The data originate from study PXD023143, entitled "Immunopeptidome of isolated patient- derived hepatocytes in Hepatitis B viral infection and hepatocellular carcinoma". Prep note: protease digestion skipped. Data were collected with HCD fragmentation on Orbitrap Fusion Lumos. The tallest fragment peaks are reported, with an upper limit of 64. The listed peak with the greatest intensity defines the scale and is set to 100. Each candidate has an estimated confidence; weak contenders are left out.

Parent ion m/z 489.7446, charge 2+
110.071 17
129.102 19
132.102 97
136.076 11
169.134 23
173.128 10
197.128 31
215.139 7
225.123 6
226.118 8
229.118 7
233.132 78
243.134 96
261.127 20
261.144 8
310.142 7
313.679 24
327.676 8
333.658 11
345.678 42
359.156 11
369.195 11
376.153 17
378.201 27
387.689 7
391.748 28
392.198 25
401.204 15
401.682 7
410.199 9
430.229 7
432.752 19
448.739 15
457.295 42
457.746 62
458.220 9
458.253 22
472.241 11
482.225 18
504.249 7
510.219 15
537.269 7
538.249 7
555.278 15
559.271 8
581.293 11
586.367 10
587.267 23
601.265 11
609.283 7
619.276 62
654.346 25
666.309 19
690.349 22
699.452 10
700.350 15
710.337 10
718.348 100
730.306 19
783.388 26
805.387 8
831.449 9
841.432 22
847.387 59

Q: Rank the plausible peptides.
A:
1. M(ox)IDKDVEL (99%)

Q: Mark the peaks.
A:
y1 132.102
b2-CH4SO 197.128
int(ID) 229.118
a2 233.132
y2-H2O 243.134
b2 261.127
y2 261.144
b5++ 310.142
int(DKD) 359.156
b3 376.153
p-CH4SO++ 457.746
int(IDKD) 472.241
b4 504.249
b5-CH4SO 555.278
b5-H2O 601.265
b5 619.276
b6-CH4SO 654.346
a6 690.349
y6-H2O 700.350
b6 718.348
b7-CH4SO 783.388
y7 831.449
b7 847.387

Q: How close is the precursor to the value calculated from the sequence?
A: theoretical_mz=489.7443; error=+0.7 ppm.

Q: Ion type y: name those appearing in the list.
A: y1, y2 and y7.

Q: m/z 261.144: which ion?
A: Peak at m/z 261.144, assigned y2: the last 2 residues (EL), charge 1+.